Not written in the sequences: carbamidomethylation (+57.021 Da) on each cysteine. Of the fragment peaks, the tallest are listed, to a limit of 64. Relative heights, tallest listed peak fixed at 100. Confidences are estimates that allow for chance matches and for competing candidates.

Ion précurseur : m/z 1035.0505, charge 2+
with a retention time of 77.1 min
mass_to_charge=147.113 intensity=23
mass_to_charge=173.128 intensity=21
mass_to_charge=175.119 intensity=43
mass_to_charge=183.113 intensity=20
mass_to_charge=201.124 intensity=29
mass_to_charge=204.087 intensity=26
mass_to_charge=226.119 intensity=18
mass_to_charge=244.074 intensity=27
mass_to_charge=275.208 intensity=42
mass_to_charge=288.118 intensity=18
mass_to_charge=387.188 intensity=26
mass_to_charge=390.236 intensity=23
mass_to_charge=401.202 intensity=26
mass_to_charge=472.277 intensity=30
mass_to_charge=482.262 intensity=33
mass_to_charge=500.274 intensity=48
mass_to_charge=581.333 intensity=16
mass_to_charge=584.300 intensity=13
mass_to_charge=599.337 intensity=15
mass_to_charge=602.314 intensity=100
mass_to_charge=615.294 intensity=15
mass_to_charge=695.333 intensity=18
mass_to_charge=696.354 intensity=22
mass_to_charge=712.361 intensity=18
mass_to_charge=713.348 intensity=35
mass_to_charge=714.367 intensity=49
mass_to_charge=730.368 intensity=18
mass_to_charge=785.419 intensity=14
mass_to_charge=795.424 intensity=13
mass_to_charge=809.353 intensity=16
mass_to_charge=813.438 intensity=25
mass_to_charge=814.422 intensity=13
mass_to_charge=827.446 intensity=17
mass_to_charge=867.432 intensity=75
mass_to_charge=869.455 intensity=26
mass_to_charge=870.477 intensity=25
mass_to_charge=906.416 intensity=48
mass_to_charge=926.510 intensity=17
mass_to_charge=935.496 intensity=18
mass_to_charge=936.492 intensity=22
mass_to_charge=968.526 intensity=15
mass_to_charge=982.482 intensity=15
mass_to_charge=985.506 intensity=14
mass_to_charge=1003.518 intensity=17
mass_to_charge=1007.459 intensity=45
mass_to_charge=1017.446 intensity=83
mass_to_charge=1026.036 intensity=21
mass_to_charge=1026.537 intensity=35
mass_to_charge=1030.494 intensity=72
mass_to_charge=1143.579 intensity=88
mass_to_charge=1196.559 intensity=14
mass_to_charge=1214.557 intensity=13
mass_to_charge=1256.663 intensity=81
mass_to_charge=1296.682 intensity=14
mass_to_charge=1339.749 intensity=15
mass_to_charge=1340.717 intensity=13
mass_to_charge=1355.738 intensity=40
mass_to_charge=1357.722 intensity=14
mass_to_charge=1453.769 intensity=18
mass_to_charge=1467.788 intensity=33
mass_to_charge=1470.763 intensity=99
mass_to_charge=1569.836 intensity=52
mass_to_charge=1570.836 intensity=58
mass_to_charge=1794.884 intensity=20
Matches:
1. VTEGLVDVILYHQPDDKK: 0.99
PTMs: none
Chemical formula: C93H149N23O30
Mass error: +1.1 ppm
Intensity explained: 72%
Cleavages seen: 16 of 17
Fragment ions: 602.314 = y5; 1470.763 = y12; 1143.579 = y9; 1256.663 = y10; 867.432 = y7; 1030.494 = y8; 1570.836 = y13 isotope; 1569.836 = y13; 714.367 = b7; 500.274 = b5; 275.208 = y2; 1355.738 = y11; 713.348 = y6-NH3; 1026.537 = precursor-NH3++; 1467.788 = b13; 482.262 = b5-H2O; 472.277 = a5; 201.124 = b2; 401.202 = int. TEGL; 387.188 = b4; 813.438 = b8; 870.477 = y15++; 390.236 = y3; 147.113 = y1; 696.354 = b7-H2O; 173.128 = a2; 1026.036 = precursor-H2O++; 183.113 = b2-H2O; 1794.884 = b16; 712.361 = y6-H2O; 288.118 = int. TEG; 730.368 = y6; 226.119 = int. QP; 926.510 = b9; 581.333 = b6-H2O; 599.337 = b6; 785.419 = y13++; 985.506 = y17++; 795.424 = b8-H2O; 584.300 = y5-H2O

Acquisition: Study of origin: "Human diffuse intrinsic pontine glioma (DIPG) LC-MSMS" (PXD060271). Organism: Homo sapiens. Sample conditions: material: cells; extract: anti-Flag immunoprecipitation. The protease used was trypsin. Fragment spectra were generated by HCD and measured on Q Exactive HF.